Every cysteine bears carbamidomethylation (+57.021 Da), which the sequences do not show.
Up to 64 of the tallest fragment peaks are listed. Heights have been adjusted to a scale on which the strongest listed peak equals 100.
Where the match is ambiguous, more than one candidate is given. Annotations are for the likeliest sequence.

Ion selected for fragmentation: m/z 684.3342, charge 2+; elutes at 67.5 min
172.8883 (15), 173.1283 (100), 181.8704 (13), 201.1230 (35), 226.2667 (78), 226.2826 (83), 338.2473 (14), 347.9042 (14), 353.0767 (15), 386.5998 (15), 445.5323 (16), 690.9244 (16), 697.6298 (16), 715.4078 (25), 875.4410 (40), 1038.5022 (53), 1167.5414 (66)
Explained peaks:
715.41	y6
875.44	y7 +C
1038.50	y8 +Y
1167.54	y9 +E
201.12	b2 +TV
173.13	a2
Call: TVEYCGEQLLR
Confidence: 0.90
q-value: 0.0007 | Stretches of unproven order: T1-V2, G6-R11

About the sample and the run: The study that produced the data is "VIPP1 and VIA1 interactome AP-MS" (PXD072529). The study's record names Synechocystis sp. PCC 6803 and Chlamydomonas reinhardtii. Conditions of this sample: extract: co-immunoprecipitation eluate, in-gel trypsin digest. Proteolytic enzyme: trypsin. Fragmentation by HCD.